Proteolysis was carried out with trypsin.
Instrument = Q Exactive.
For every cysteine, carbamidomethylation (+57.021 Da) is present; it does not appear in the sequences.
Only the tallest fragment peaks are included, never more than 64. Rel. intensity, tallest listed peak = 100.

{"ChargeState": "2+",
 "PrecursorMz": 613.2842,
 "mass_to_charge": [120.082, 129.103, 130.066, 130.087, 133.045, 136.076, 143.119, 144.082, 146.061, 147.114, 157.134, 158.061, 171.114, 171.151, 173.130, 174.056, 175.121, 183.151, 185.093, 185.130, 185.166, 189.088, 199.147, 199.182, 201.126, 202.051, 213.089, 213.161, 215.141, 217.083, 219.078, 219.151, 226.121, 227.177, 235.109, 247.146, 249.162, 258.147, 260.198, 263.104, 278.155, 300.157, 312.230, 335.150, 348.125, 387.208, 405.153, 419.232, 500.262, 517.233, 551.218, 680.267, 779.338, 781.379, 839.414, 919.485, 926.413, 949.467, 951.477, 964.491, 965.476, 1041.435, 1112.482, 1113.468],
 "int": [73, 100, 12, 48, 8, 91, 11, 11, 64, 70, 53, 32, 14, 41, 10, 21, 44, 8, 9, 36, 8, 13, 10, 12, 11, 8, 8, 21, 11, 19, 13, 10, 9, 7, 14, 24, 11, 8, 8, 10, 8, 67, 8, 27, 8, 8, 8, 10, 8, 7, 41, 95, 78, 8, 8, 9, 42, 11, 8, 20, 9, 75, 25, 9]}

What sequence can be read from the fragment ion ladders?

The precursor at m/z 613.2842, charge 2+, has a neutral mass of 1224.554 Da.

The y ladder begins at 19.018 (water plus a proton) and is read from the C-terminus:
y1 175.121: +156.103 = R
y2 335.150: +160.029 = C(+57.02)
y4 551.218: +216.068 = a gap (could be D + T, or E + S, in either order)
y5 680.267: +129.049 = E
y6 779.338: +99.071 = V
y7 926.413: +147.075 = F
y8 1041.435: +115.022 = D
y9 1112.482: +71.047 = A
Intact peptide (MH+) less the final y ion: 113.08 = L/I

b series, reading in from the N-terminus, initial value a proton (1.007):
b2 185.130: +184.123 = a gap (could be A + L/I, in either order)
b3 300.157: +115.027 = D

Putting the steps together: LADFVE<216.068>CR. This is not a full sequence. L stands for leucine or isoleucine, which have the same mass.

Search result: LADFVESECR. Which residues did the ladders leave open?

216.068: SE, 216.075 by calculation
Peptide mass: 1224.544 Da (calculated).

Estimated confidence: very strong, 99%
Annotated peaks: 175.121 = y1, 335.150 = y2, 551.218 = y4, 680.267 = y5, 779.338 = y6, 926.413 = y7, 1041.435 = y8, 1112.482 = y9, 185.130 = b2, 300.157 = b3, 157.134 = a2, 189.088 = int. ES-CO, 217.083 = int. ES, 219.151 = int. FV-CO, 235.109 = int. DF-CO, 247.146 = int. FV, 263.104 = int. DF, 120.082 = Imm-F, 133.045 = Imm-C(cam)